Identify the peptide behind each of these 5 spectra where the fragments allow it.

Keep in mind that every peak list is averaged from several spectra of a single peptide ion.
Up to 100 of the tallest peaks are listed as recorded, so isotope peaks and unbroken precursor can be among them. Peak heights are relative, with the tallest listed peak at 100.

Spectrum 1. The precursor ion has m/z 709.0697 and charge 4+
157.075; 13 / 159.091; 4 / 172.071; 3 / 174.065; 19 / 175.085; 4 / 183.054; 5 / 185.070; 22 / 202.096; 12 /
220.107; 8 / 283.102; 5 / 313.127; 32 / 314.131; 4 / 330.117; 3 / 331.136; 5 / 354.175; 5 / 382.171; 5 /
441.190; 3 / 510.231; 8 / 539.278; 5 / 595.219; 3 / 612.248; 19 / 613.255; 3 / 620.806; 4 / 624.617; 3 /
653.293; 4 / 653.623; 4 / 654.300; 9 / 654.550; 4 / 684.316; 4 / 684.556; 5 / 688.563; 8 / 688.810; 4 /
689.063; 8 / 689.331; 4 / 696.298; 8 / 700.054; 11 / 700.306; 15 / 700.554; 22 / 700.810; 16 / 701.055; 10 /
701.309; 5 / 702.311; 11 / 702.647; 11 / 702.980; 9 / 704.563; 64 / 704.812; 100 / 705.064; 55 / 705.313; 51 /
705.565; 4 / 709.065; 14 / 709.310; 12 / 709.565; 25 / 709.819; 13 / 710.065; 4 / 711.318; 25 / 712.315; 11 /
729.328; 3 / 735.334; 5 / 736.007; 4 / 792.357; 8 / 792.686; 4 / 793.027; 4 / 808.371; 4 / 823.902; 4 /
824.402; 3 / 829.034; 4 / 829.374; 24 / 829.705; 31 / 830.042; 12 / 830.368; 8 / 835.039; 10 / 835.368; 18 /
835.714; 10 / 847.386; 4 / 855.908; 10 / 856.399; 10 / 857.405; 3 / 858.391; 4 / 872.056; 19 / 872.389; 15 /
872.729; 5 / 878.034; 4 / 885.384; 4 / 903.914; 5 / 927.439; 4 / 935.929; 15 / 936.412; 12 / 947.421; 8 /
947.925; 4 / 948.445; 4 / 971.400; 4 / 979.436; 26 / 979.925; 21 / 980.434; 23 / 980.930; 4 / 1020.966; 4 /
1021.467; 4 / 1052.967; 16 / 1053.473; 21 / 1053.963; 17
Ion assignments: prec-NH3 4+ at 704.812, prec-H2O 4+ at 704.563, prec-NH3 4+ 13C at 705.064, prec-NH3 4+ 13C2 at 705.313, b2-H2O at 313.127, y16 2+ at 979.436, prec 4+ 13C2 at 709.565, b6-H2O at 711.318, y16 2+ 13C2 at 980.434, y16 2+ 13C at 979.925, y17 2+ 13C at 1053.473, b5-H2O at 612.248, y21 3+ 13C at 835.368, y17 2+ 13C2 at 1053.963, y17 2+ at 1052.967, y15 2+ at 935.929, prec 4+ at 709.065, prec 4+ 13C3 at 709.819, prec 4+ 13C at 709.310, y17 3+ 13C at 702.647, y17 3+ at 702.311, b6-H2O 13C at 712.315, y14 2+ 13C at 856.399, y14 2+ at 855.908, y21 3+ 13C2 at 835.714, y21 3+ at 835.039, y17 3+ 13C2 at 702.980, y16-CH4SO 2+ at 947.421, y20 3+ at 792.357, b2 at 331.136, y4 at 539.278, y18 3+ at 735.334, y15-CH4SO 2+ at 903.914, prec-NH3 4+ 13C3 at 705.565, y16 2+ 13C3 at 980.930, y20 3+ 13C2 at 793.027, a1 at 175.085, y17-CH4SO 2+ 13C at 1021.467, y11 2+ at 689.331, y14-NH3 2+ at 847.386, y17-CH4SO 2+ at 1020.966, y16 3+ 13C at 653.623, y10 2+ at 620.806, y7 at 927.439, y16 3+ at 653.293, imm W at 159.091, y20 3+ 13C at 792.686, y16-CH4SO 2+ 13C at 947.925, b7-H2O at 858.391, y14-CH4SO 2+ at 823.902, b2-H2O 13C at 314.131, b6 at 729.328, b3-H2O at 441.190, int GN at 172.071, y14-CH4SO 2+ 13C at 824.402, b5-H2O 13C at 613.255
Shortlist:
- W[Oxidation]QQGNVFSC[Carbamidomethyl]SVM[Oxidation]HEALHNHYTQK [secure, 98%]
Mods: oxidation on W1, carbamidomethylation on C9 and oxidation on M12

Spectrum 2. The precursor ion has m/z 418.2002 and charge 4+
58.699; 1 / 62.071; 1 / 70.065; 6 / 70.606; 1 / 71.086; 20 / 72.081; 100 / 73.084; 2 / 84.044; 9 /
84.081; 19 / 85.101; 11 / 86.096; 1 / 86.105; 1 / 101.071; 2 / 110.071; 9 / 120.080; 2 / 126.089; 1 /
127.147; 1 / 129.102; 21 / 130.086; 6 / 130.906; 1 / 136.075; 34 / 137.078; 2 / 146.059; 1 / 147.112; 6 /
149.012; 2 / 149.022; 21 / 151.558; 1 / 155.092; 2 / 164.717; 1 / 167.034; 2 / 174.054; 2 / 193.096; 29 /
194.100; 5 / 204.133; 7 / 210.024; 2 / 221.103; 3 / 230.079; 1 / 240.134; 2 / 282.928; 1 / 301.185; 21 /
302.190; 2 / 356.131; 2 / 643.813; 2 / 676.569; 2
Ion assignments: imm V at 72.081, imm Y at 136.075, a2 at 129.102, y3 at 301.185, imm K-NH3 at 84.081, imm Q-NH3 at 84.044, imm H at 110.071, y2 at 204.133, imm P at 70.065, y1-NH3 at 130.086, y1 at 147.112, imm Q at 101.071, y3 13C at 302.190, imm V 13C at 73.084, imm Y 13C at 137.078
Shortlist:
- VGYM[Oxidation]HW[Oxidation]YQQK[Oxidation]PGK [uncertain, 50%]
- VGYM[Oxidation]H[Oxidation]WYQQK[Oxidation]PGK [outside chance, 25%]
- VGYMH[Oxidation]W[Oxidation]YQQK[Oxidation]PGK [outside chance, 10%]
Localization is not certain.

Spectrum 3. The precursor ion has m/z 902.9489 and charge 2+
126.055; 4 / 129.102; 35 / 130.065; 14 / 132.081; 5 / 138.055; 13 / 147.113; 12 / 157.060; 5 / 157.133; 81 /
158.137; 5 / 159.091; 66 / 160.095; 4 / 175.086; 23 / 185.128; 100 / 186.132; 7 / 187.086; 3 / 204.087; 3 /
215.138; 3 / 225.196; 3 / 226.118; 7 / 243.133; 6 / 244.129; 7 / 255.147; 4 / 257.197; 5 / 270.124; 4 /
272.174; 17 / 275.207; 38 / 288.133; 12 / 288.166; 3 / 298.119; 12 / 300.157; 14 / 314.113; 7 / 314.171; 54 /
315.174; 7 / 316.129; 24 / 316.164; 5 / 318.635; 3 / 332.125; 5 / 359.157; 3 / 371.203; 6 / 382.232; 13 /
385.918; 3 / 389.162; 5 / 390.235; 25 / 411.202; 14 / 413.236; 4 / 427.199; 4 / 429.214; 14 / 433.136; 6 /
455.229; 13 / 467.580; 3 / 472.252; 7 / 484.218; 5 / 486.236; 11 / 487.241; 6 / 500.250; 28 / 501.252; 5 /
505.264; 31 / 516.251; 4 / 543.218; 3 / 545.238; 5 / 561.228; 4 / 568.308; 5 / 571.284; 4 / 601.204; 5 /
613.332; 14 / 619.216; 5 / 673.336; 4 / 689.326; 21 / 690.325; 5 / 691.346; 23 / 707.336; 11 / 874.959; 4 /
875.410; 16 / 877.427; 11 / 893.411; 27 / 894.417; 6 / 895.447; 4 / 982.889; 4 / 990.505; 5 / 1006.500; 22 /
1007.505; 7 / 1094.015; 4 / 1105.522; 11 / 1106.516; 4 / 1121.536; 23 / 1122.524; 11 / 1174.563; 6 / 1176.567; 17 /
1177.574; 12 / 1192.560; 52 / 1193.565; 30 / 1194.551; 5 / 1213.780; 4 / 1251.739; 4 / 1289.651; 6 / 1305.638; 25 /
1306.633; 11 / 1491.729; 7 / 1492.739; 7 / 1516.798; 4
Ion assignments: b2 at 185.128, a2 at 157.133, imm W at 159.091, b3 at 314.171, y9 at 1192.560, y2 at 275.207, y1-H2O at 129.102, y4 at 505.264, y9 13C at 1193.565, b4 at 500.250, y6 at 893.411, y10 at 1305.638, y3 at 390.235, int EW at 316.129, y5 at 691.346, y8 at 1121.536, y7 at 1006.500, y6-H2O at 875.410, int LEW-H2O at 411.202, b5 at 613.332, int LEW at 429.214, int LAD at 300.157, int EW-CO at 288.133, y1 at 147.113, int EW-H2O at 298.119, int WLAD at 486.236, y8 13C at 1122.524, y10 13C at 1306.633, a4 at 472.252, y11 at 1491.729, y11 13C at 1492.739, b3 13C at 315.174, int DK at 244.129, y7 13C at 1007.505, b2 13C at 186.132, int WLA at 371.203, y6 13C at 894.417, y9-H2O at 1174.563, int WLAD 13C at 487.241, int LE at 243.133, int W[Oxidation]WDD at 619.216, a2 13C at 158.137, b4 13C at 501.252, int IW[Oxidation] at 316.164, y2-H2O at 257.197, int W[Oxidation]W at 389.162, int WDDK at 545.238, y9 13C2 at 1194.551, y5-H2O at 673.336, int LADI at 413.236, imm W 13C at 160.095, int IW[Oxidation]-CO at 288.166, int DDK at 359.157, int LE-CO at 215.138
Shortlist:
- ALEWLADIW[Oxidation]WDDKK [favoured, 75%]
- ALEWLADIWW[Oxidation]DDKK [outside chance, 25%]
Localization is not certain.

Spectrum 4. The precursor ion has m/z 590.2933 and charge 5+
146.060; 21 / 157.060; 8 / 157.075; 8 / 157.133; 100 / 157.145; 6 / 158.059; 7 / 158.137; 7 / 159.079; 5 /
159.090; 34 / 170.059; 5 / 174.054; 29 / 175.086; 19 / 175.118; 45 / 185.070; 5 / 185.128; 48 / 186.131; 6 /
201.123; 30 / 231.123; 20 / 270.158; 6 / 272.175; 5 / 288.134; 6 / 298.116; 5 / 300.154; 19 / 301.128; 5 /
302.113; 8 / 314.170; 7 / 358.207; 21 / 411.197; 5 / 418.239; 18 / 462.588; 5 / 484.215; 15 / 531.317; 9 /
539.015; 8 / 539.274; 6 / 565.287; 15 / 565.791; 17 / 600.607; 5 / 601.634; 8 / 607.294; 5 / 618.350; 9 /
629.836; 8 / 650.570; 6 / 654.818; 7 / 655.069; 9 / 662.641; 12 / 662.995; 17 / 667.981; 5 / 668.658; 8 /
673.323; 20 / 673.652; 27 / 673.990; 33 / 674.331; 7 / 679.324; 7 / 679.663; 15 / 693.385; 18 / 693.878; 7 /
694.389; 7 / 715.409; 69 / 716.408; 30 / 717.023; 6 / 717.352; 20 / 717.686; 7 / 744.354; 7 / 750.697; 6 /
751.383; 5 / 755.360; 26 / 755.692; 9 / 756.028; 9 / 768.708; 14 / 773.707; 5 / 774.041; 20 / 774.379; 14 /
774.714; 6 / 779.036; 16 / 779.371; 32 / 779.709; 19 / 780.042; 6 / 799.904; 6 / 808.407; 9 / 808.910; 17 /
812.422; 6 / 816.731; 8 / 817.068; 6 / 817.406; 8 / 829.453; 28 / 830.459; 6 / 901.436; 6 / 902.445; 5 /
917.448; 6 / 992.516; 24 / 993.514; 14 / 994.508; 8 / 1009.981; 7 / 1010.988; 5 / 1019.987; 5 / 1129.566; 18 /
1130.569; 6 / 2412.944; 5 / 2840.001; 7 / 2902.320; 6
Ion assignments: a2 at 157.133, y6 at 715.409, b2 at 185.128, y1 at 175.118, imm W at 159.090, y18 3+ 13C at 779.371, y6 13C at 716.408, int SL at 201.123, y7 at 829.453, y17 3+ at 755.360, y8 at 992.516, y6 2+ at 358.207, int LAD at 300.154, y18 3+ 13C2 at 779.709, y9 at 1129.566, y3 at 418.239, y9 2+ 13C at 565.791, y18 3+ at 779.036, y9 2+ at 565.287, y15 3+ 13C at 679.663, y8 13C at 993.514, y17 3+ 13C2 at 756.028, y17 3+ 13C at 755.692, y5 at 618.350, y4 at 531.317, int WD at 302.113, y8 13C2 at 994.508, y19 3+ 13C2 at 817.406, y19 3+ at 816.731, b3 at 314.170, a2 13C at 158.137, y15-NH3 2+ at 1009.981, y15 3+ at 679.324, y9 13C at 1130.569, y16 3+ at 717.023, y18 3+ 13C3 at 780.042, y19 3+ 13C at 817.068, b14-NH3 2+ at 901.436, y7-NH3 at 812.422, b2 13C at 186.131, y14 2+ at 917.448, y7 13C at 830.459, int HY at 301.128
Shortlist:
- ALEWLADIW[Oxidation]WDDK[Oxidation]K[Oxidation]HYNPSLKDR [uncertain, 45%]
- ALEW[Oxidation]LADIWWDDK[Oxidation]K[Oxidation]HYNPSLKDR [uncertain, 45%]
Localization is not certain.

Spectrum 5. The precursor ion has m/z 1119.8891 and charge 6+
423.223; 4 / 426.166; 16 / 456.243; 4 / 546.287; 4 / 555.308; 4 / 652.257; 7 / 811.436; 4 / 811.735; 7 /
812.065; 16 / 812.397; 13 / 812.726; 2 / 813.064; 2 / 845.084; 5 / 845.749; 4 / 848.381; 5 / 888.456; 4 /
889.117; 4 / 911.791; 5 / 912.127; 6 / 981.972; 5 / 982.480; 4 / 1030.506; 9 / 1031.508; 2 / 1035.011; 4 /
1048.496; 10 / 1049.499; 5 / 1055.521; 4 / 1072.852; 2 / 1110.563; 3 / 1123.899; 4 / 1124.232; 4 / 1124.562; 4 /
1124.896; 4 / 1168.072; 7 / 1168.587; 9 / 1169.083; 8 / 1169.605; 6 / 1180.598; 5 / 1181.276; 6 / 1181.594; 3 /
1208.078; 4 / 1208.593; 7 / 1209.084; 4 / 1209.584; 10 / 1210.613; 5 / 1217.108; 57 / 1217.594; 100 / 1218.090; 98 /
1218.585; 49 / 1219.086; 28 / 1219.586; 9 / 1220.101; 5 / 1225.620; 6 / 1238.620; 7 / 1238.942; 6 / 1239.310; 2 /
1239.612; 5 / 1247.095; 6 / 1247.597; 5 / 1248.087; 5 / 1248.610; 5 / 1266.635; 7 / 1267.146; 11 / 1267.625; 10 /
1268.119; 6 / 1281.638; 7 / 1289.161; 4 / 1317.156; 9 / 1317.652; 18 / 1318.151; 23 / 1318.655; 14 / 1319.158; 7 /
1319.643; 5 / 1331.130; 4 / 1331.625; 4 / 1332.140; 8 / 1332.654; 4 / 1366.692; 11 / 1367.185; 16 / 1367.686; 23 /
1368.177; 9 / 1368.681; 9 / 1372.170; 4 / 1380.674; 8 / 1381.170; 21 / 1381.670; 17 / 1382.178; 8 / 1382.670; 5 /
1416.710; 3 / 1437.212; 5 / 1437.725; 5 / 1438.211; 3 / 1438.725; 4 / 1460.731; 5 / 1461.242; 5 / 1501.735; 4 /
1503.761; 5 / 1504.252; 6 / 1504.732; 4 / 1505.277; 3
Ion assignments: y22 2+ at 1217.594, y22 2+ 13C at 1218.090, y22 2+ 13C2 at 1218.585, y22 2+ 13C3 at 1219.086, y24 2+ 13C at 1318.151, b26 2+ 13C at 1381.170, y24 2+ at 1317.652, b26 2+ 13C2 at 1381.670, b3 at 426.166, y22 3+ at 812.065, y24 2+ 13C2 at 1318.655, y22 3+ 13C at 812.397, y34 3+ at 1209.584, b9 at 1048.496, b9-H2O at 1030.506, b26 2+ 13C3 at 1382.178, b26 2+ at 1380.674, b25 2+ 13C2 at 1332.140, y22-H2O 2+ at 1208.593, y35 3+ at 1238.620, y24 2+ 13C3 at 1319.158, b5 at 652.257, b23 2+ at 1247.095, y28 2+ 13C at 1504.252, y35 3+ 13C at 1238.942, y25 3+ 13C at 912.127, b23 2+ 13C2 at 1248.087, b27 2+ 13C at 1437.725, y25 3+ at 911.791, b23 2+ 13C at 1247.597, y33 3+ at 1180.598, y17 2+ at 981.972, y28 2+ at 1503.761, b27 2+ at 1437.212, b9 13C at 1049.499, b7 at 848.381, y23 3+ at 845.084, b25 2+ 13C3 at 1332.654, y28 2+ 13C2 at 1504.732, b27 2+ 13C3 at 1438.725, y22-H2O 2+ 13C at 1209.084, b26-NH3 2+ at 1372.170, y7 at 811.436, y31 3+ 13C at 1124.232, int PEPV at 423.223, y31 3+ at 1123.899, y17 2+ 13C at 982.480, b25 2+ 13C at 1331.625, b25 2+ at 1331.130, y31 3+ 13C2 at 1124.562, y31 3+ 13C3 at 1124.896, y5 at 546.287, b27 2+ 13C2 at 1438.211, y26 2+ at 1416.710, y22 3+ 13C2 at 812.726, b9-H2O 13C at 1031.508, y22 3+ 13C3 at 813.064
Shortlist:
- DYFPEPVTVSWNSGALTSGVHTFPAVLQSSGLYSLSSVVTVPSSSLGTQ[Deamidated]TYIC[Carbamidomethyl]NVNHKPSNTK [uncertain, 50%]
- DYFPEPVTVSWNSGALTSGVHTFPAVLQ[Deamidated]SSGLYSLSSVVTVPSSSLGTQTYIC[Carbamidomethyl]NVNHKPSNTK [outside chance, 15%]
- DYFPEPVTVSWNSGALTSGVHTFPAVLQSSGLYSLSSVVTVPSSSLGTQTYIC[Carbamidomethyl]NVN[Deamidated]HKPSNTK [outside chance, 15%]
- DYFPEPVTVSWNSGALTSGVHTFPAVLQSSGLYSLSSVVTVPSSSLGTQTYIC[Carbamidomethyl]N[Deamidated]VNHKPSNTK [outside chance, 10%]
- something unlisted [outside chance, 10%]
Localization is not certain.

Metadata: Precursor fragmentation: HCD.